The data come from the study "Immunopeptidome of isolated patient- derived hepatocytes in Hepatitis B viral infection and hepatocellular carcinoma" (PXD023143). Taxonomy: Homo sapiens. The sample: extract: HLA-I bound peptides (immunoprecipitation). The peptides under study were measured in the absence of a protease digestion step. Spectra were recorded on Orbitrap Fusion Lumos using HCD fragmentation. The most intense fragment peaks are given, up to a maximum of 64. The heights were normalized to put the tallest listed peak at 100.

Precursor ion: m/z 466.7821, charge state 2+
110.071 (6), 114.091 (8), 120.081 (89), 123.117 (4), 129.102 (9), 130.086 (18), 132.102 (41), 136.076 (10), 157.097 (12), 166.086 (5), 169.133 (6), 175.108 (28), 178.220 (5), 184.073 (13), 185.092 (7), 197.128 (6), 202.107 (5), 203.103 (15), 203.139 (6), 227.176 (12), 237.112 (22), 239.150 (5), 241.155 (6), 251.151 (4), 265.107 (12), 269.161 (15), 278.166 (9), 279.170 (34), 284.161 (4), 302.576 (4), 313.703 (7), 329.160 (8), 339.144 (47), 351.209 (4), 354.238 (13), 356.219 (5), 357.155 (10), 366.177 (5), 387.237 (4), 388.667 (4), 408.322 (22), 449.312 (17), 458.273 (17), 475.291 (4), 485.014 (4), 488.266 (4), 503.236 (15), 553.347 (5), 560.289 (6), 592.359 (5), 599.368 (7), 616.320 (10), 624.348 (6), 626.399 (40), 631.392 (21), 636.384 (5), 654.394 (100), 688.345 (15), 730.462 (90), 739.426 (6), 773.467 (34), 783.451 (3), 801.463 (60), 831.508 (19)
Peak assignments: y1 +L at 132.102; y2 +F at 279.170; y4 +PV at 475.291; y5 +R at 631.392; y6 +V at 730.462; y7 +T at 831.508; b2 +TT at 203.103; b4 +VR at 458.273; b5^2 +P at 278.166; b6 +V at 654.394; b7 +F at 801.463; y1-18 at 114.091; b2-18 at 185.092; b3-18 at 284.161; b5-18^2 at 269.161; b6-18 at 636.384; b7-18 at 783.451; a2 at 175.108; a6 at 626.399; a7 at 773.467; internal-PV-28 at 169.133; internal-PV at 197.128; Imm-F at 120.081
First choice: TTVRPVFL (very strong)
Modifications: none; Chemical formula: C44H73N11O11; From protein: Exportin-6 (XPO6, Q96QU8); Location: 686-693; Species: Homo sapiens